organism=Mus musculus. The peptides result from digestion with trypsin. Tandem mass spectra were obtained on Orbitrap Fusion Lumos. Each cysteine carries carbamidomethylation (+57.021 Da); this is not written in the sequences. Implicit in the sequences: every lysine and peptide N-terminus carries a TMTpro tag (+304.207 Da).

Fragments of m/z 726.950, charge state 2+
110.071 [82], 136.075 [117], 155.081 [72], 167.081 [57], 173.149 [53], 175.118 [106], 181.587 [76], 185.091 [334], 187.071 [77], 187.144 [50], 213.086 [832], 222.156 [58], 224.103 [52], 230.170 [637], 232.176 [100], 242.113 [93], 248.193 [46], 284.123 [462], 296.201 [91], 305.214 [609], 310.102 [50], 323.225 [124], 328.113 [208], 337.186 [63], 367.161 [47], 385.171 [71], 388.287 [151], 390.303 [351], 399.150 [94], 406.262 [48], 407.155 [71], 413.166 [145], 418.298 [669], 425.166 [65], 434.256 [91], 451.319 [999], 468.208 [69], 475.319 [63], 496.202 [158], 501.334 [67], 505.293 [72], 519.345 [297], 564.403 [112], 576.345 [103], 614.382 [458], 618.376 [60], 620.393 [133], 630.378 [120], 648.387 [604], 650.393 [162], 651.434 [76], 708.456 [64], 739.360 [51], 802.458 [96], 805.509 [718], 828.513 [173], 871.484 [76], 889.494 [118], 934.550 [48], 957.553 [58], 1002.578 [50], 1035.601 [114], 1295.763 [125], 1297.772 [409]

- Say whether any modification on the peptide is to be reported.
  Modifications to report: none.

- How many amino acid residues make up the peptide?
  8 residues long.

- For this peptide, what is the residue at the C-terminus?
  K (lysine).

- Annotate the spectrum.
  {"y1": 451.319, "y2": 564.403, "y3": 651.434, "y4": 708.456, "y5": 805.509, "y6": 934.550, "y7": 1035.601, "b1": 418.298, "b2": 519.345, "b3": 648.387, "b5": 802.458, "b6": 889.494, "b7": 1002.578, "b2-H2O": 501.334, "b3-H2O": 630.378, "b6-H2O": 871.484, "a1": 390.303, "a3": 620.393, "internal-PGS-H2O": 224.103, "internal-PGS": 242.113, "internal-EPG": 284.123, "internal-TEPG": 385.171, "tag ion": 305.214}

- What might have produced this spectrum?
  LTEPGSIK
Assignment confidence: very high, 99%
Next best: none found

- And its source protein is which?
  Collagen alpha-2(IX) chain (Col9a2, Q07643), residues 679 to 686.

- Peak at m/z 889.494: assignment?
  Identity of m/z 889.494: b6 - the first 6 residues (LTEPGS), charge 1+.

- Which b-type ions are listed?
  b1, b2, b3, b5, b6 and b7.